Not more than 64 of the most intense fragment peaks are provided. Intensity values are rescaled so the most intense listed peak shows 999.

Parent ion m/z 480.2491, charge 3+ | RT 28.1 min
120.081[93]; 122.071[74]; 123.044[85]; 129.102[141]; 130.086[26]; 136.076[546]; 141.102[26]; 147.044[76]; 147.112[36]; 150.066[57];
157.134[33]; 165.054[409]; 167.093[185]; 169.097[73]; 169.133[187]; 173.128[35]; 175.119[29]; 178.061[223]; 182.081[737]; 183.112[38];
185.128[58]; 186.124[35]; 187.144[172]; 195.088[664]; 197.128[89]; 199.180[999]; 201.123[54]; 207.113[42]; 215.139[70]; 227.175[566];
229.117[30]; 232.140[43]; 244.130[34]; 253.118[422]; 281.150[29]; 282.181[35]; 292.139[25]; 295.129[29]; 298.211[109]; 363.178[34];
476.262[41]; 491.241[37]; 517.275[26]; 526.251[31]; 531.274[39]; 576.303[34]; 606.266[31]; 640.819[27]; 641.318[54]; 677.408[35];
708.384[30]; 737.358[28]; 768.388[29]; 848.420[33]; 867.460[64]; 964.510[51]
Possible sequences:
#1 GHPALEDKNVPVY [near certain, 99%]
PTMs: none
Elemental formula: C65H99N17O20
Mass error: +0.2 ppm
Share of listed intensity explained: 33%
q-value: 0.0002
Protein: Choline dehydrogenase, mitochondrial (Chdh, Q8BJ64)
Termini: one end was not made by the enzyme
Residues the ladder does not order: G1-H2, E6-K8, N9-V10
Identified fragments:
120.081[93] "unassigned"; 122.071[74] "unassigned"; 123.044[85] "unassigned"; 129.102[141] "unassigned"; 130.086[26] "unassigned"; 136.076[546] "imm. Y"; 141.102[26] "unassigned"; 147.044[76] "unassigned"; 147.112[36] "unassigned"; 150.066[57] "unassigned";
157.134[33] "unassigned"; 165.054[409] "unassigned"; 167.093[185] "a2"; 169.097[73] "unassigned"; 169.133[187] "unassigned"; 173.128[35] "unassigned"; 175.119[29] "unassigned"; 178.061[223] "unassigned"; 182.081[737] "y1"; 183.112[38] "unassigned";
185.128[58] "unassigned"; 186.124[35] "unassigned"; 187.144[172] "unassigned"; 195.088[664] "b2"; 197.128[89] "unassigned"; 199.180[999] "unassigned"; 201.123[54] "unassigned"; 207.113[42] "unassigned"; 215.139[70] "unassigned"; 227.175[566] "unassigned";
229.117[30] "unassigned"; 232.140[43] "unassigned"; 244.130[34] "unassigned"; 253.118[422] "unassigned"; 281.150[29] "y2"; 282.181[35] "PAL internal"; 292.139[25] "b3"; 295.129[29] "unassigned"; 298.211[109] "unassigned"; 363.178[34] "b4";
476.262[41] "b5"; 491.241[37] "unassigned"; 517.275[26] "unassigned"; 526.251[31] "PALED internal"; 531.274[39] "b10^2"; 576.303[34] "unassigned"; 606.266[31] "unassigned"; 640.819[27] "unassigned"; 641.318[54] "unassigned"; 677.408[35] "unassigned";
708.384[30] "unassigned"; 737.358[28] "unassigned"; 768.388[29] "unassigned"; 848.420[33] "b8"; 867.460[64] "unassigned"; 964.510[51] "unassigned"

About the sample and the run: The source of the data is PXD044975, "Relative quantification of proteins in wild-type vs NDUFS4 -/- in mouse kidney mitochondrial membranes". Species sampled: Mus musculus. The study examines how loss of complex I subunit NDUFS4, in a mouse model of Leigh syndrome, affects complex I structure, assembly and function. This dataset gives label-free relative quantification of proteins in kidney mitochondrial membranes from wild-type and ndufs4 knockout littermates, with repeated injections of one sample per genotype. The sample: material: kidney mitochondrial membranes; genotype: wild type; health: healthy; time: age 4-5 weeks. The enzyme used for digestion was trypsin. Acquisition details: instrument Q Exactive HF, fragmentation HCD.